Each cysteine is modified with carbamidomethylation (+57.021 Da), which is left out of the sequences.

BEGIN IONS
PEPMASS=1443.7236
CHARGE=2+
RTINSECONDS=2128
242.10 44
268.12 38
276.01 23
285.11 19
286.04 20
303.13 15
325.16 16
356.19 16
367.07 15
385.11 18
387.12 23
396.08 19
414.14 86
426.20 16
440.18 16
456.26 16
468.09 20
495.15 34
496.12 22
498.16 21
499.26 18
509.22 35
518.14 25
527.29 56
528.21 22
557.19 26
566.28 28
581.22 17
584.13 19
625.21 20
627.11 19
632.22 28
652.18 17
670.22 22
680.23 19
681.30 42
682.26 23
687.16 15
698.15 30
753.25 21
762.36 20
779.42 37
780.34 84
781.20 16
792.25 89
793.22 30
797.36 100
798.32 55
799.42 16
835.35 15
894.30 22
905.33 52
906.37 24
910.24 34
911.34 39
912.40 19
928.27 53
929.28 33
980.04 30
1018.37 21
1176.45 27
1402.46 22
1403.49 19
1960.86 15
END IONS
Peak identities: y_2 +EK (276.01), y_4 +LE (518.14), y_5 +N (632.22), y_6 +C (792.25), y_7 +I (905.33), y_8 +I (1018.37), y_10 +GT (1176.45), y_12 +PE (1402.46), y_17++ (980.04), b_3 +ATL (286.04), b_4 +Q (414.14), b_5 +I (527.29), b_6 +G (584.13), b_7 +N (698.15), b_8 +V (797.36), b_9 +M (928.27), y_3-H2O (387.12), b_3-H2O (268.12), b_4-H2O (396.08), b_5-H2O (509.22), b_6-H2O (566.28), b_7-H2O (680.23), b_7-NH3 (681.30), b_8-H2O (779.42), b_8-NH3 (780.34), b_9-NH3 (911.34), a_7 (670.22), b_5 13C (528.21), b_7-NH3 13C (682.26), b_8-NH3 13C (781.20), y_6 13C (793.22), b_8 13C (798.32), y_7 13C (906.37), b_9-NH3 13C (912.40), b_9 13C (929.28), y_12 13C (1403.49)
Top hit: ATLQIGNVMPLSQMPEGTIICNLEEK
Confidence: 0.99
Not ruled out: nothing close
PTMs: only the fixed ones
Formula: C123H208N32O41S3
Explained intensity: 70%
Cleavages seen: 15 of 25
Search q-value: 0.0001
Observed mass: 2885.433 Da
Order taken from the database: A1-L3, P10-M14, P15-E16, G17-T18, L23-E24, E25-K26

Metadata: Species listed for the study: Drosophila melanogaster and Homo sapiens. Sample conditions: strain: S2. Enzyme: trypsin. Mass spectrometer used: Orbitrap Fusion. The fragment scans are low resolution (about ±0.5 m/z).